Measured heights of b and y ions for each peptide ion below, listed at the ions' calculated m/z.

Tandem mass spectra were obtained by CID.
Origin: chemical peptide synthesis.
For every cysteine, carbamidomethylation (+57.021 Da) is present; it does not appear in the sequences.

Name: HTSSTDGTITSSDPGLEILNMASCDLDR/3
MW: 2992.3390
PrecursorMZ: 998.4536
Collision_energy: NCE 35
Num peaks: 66
290.146 23 y2
326.146 2 b3
343.641 6 b7++
383.163 7 y6++
403.230 58 y3
413.178 30 b4
418.682 6 y7++
450.707 17 b9++
484.202 4 y8++
501.230 13 b10++
514.226 32 b5
518.257 211 y4
588.262 25 b12++
597.766 51 y10++
629.253 60 b6
645.776 39 b13++
654.308 37 y11++
678.288 318 y5
686.274 33 b7
694.302 18 b14++
718.829 58 y12++
722.813 9 b15++
765.320 966 y6
779.355 177 b16++
787.322 137 b8
836.357 760 y7
843.876 481 b17++
852.408 999 y15++
900.406 812 b9
900.418 812 b18++
909.922 138 y16++
956.960 659 b19++
967.397 404 y8
1001.453 27 b10
1013.982 107 b20++
1047.478 273 y19++
1079.502 970 b21++
1081.440 737 y9
1088.485 90 b11
1104.020 45 y20++
1115.021 866 b22++
1154.543 12 y21++
1158.537 322 b23++
1175.517 73 b12
1183.054 56 y22++
1194.524 363 y10
1238.552 281 b24++
1240.568 49 y23++
1290.544 624 b13
1307.608 180 y11
1334.607 28 y25++
1352.607 358 b26++
1378.124 15 y26++
1387.597 15 b14
1410.121 278 b27++
1436.651 120 y12
1444.619 29 b15
1549.735 10 y13
1557.703 55 b16
1686.745 72 b17
1703.809 49 y15
1799.829 40 b18
1818.836 8 y16
1905.868 4 y17
1912.913 35 b19
1992.900 8 y18

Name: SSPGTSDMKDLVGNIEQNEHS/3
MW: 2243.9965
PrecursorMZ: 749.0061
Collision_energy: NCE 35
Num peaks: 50
243.109 38 y2
272.124 2 b3
307.630 8 y5++
329.146 12 b4
372.151 38 y3
428.693 35 y7++
430.193 28 b5
446.197 5 b9++
485.715 43 y8++
486.194 190 y4
514.226 217 y9++
517.225 24 b6
560.253 40 b11++
563.760 110 y10++
609.787 165 b12++
614.253 253 y5
620.302 117 y11++
632.252 37 b7
638.298 219 b13++
677.815 60 y12++
695.319 198 b14++
741.863 6 y13++
743.295 9 y6
751.861 5 b15++
763.293 23 b8
807.383 232 y14++
816.383 170 b16++
856.380 231 y7
864.896 112 y15++
880.412 163 b17++
891.388 17 b9
908.413 282 y16++
937.433 74 b18++
958.936 64 y17++
970.422 160 y8
987.447 212 y18++
1001.955 86 b19++
1006.415 30 b10
1027.444 586 y9
1035.974 999 y19++
1070.484 12 b20++
1079.490 5 y20++
1119.499 54 b11
1126.512 46 y10
1218.567 134 b12
1239.596 6 y11
1275.589 33 b13
1354.623 8 y12
1389.631 10 b14
1502.716 5 b15

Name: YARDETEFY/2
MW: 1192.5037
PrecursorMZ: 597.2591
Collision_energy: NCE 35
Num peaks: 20
182.081 115 y1
235.108 12 b2
318.143 3 b5++
329.150 603 y2
368.667 9 b6++
391.209 27 b3
433.188 50 b7++
458.192 20 y3
480.209 9 y7++
506.722 501 b8++
515.727 24 y8++
559.240 29 y4
635.278 72 b5
688.282 6 y5
736.326 103 b6
803.309 8 y6
865.369 999 b7
959.411 35 y7
1012.437 473 b8
1030.448 8 y8

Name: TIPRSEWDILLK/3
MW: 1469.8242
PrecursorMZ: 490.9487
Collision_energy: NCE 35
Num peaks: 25
147.113 1 y1
187.144 180 y3++
215.139 136 b2
260.197 1 y2
301.200 1 y5++
312.192 1 b3
342.687 2 b6++
373.281 1 y3
394.239 2 y6++
435.727 1 b7++
468.293 1 b4
486.365 1 y4
502.277 1 y8++
549.783 1 b9++
555.325 1 b5
601.392 1 y5
606.325 1 b10++
628.854 999 y10++
662.867 1 b11++
684.367 1 b6
685.396 1 y11++
787.471 2 y6
870.447 1 b7
985.474 1 b8
1003.546 1 y8

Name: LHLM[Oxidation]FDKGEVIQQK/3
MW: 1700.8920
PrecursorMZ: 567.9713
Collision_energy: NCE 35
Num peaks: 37
202.119 1 y3++
251.150 278 b2
256.138 4 b4++
258.661 27 y4++
275.171 21 y2
364.234 92 b3
372.716 8 y6++
387.186 7 b6++
401.227 15 y7++
403.230 36 y3
451.234 16 b7++
465.274 89 y8++
479.744 47 b8++
511.270 52 b4
516.314 121 y4
544.266 98 b9++
593.800 92 b10++
596.322 47 y10++
615.382 108 y5
650.342 33 b11++
658.338 38 b5
669.840 181 y11++
714.371 30 b12++
726.382 999 y12++
744.425 37 y6
773.365 84 b6
778.401 42 b13++
794.911 44 y13++
801.446 130 y7
901.460 33 b7
929.541 17 y8
958.482 1 b8
1044.568 3 y9
1087.524 7 b9
1186.593 8 b10
1191.637 4 y10
1299.677 4 b11

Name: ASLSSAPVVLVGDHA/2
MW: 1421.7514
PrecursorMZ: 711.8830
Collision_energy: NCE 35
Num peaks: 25
227.114 10 y2
272.160 6 b3
342.141 13 y3
359.193 35 b4
399.162 105 y4
446.225 29 b5
489.274 22 y10++
498.231 83 y5
517.262 162 b6
576.306 16 y12++
611.315 149 y6
632.848 106 y13++
667.359 37 b14++
676.364 20 y14++
809.452 9 y8
812.451 35 b9
906.504 999 y9
925.535 20 b10
977.541 217 y10
1024.604 51 b11
1064.573 172 y11
1081.625 8 b12
1151.605 138 y12
1196.652 7 b13
1264.690 5 y13

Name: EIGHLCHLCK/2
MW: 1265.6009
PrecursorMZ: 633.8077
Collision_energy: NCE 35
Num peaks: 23
243.134 29 b2
300.155 12 b3
307.143 395 y2
359.162 80 y5++
420.228 260 y3
424.198 49 b7++
437.214 174 b4
480.740 39 b8++
484.234 390 y7++
512.744 999 y8++
550.298 253 b5
557.286 315 y4
560.755 607 b9++
569.286 795 y9++
710.329 125 b6
717.317 608 y5
830.401 684 y6
847.388 137 b7
960.472 310 b8
967.460 43 y7
1024.482 256 y8
1120.503 373 b9
1137.566 30 y9

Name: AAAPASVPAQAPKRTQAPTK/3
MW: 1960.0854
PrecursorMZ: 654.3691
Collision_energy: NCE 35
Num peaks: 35
214.119 25 b3
311.171 18 b4
323.182 1 y6++
345.213 2 y3
382.208 34 b5
416.250 1 y4
465.280 2 y8++
469.241 14 b6
513.806 7 y9++
544.309 1 y5
549.325 4 y10++
568.309 51 b7
580.825 2 b13++
613.354 5 y11++
645.357 13 y6
658.875 1 b14++
697.399 382 y13++
709.399 1 b15++
736.399 2 b9
746.933 131 y14++
773.428 2 b16++
790.449 287 y15++
801.458 3 y7
825.968 149 y16++
857.473 1 b18++
864.457 1 b10
874.494 999 y17++
907.997 2 b19++
910.013 86 y18++
929.553 1 y8
935.495 1 b11
945.531 4 y19++
1026.605 1 y9
1032.547 1 b12
1097.643 1 y10

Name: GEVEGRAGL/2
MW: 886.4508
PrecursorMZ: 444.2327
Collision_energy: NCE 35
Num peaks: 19
132.102 15 y1
187.071 238 b2
189.123 38 y2
260.160 50 y3
286.140 279 b3
301.666 9 y6++
350.175 22 b7++
351.201 999 y7++
378.685 91 b8++
415.182 247 b4
416.262 109 y4
472.204 26 b5
473.283 484 y5
602.326 625 y6
628.305 87 b6
699.342 56 b7
701.394 373 y7
756.363 66 b8
830.437 1 y8

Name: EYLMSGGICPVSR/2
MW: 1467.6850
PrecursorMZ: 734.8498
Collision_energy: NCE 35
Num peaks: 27
262.151 67 y2
293.113 88 b2
361.219 23 y3
366.197 3 y6++
406.197 189 b3
423.219 8 y8++
458.272 619 y4
466.735 11 y9++
532.255 99 y10++
537.238 70 b4
588.797 397 y11++
618.303 999 y5
624.270 113 b5
670.328 26 y12++
681.291 80 b6
731.387 13 y6
738.313 4 b7
788.408 301 y7
845.430 612 y8
851.397 373 b8
932.462 901 y9
1011.427 237 b9
1063.502 342 y10
1108.480 2 b10
1176.586 100 y11
1207.549 99 b11
1294.581 36 b12

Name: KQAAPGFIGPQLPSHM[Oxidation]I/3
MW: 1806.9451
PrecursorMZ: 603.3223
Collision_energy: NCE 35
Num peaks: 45
200.121 16 b4++
252.118 3 y4++
257.161 12 b2
277.158 2 b6++
279.137 40 y2
300.644 110 y5++
328.198 26 b3
350.692 52 b7++
357.186 45 y6++
399.235 326 b4
407.235 109 b8++
416.196 335 y3
435.745 260 b9++
469.742 795 y8++
484.272 11 b10++
496.288 28 b5
498.253 999 y9++
503.228 71 y4
548.301 225 b11++
553.309 48 b6
554.795 207 y10++
600.281 1 y5
628.329 8 y11++
653.369 34 b13++
656.840 10 y12++
696.885 33 b14++
700.378 362 b7
705.366 374 y13++
713.365 226 y6
740.884 32 y14++
765.415 71 b15++
776.403 29 y15++
813.462 528 b8
838.932 63 b16++
840.432 62 y16++
841.424 34 y7
870.483 477 b9
938.476 312 y8
967.536 16 b10
995.498 236 y9
1095.595 37 b11
1108.582 8 y10
1208.679 60 b12
1312.672 2 y12
1392.763 2 b14

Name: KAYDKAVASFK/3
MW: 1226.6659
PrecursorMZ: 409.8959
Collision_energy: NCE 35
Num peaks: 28
147.113 53 y1
147.594 53 y2++
182.105 7 b3++
191.110 1 y3++
200.139 19 b2
226.629 74 y4++
239.618 1 b4++
276.163 90 y5++
303.666 29 b5++
363.203 34 b3
375.729 330 y7++
381.213 203 y3
388.719 232 b7++
433.243 42 y8++
452.250 999 y4
467.753 15 b9++
478.230 222 b4
514.774 524 y9++
541.287 174 b10++
606.325 272 b5
622.356 334 y6
677.362 32 b6
750.451 24 y7
776.430 6 b7
847.467 9 b8
865.478 26 y8
934.499 1 b9
1028.541 1 y9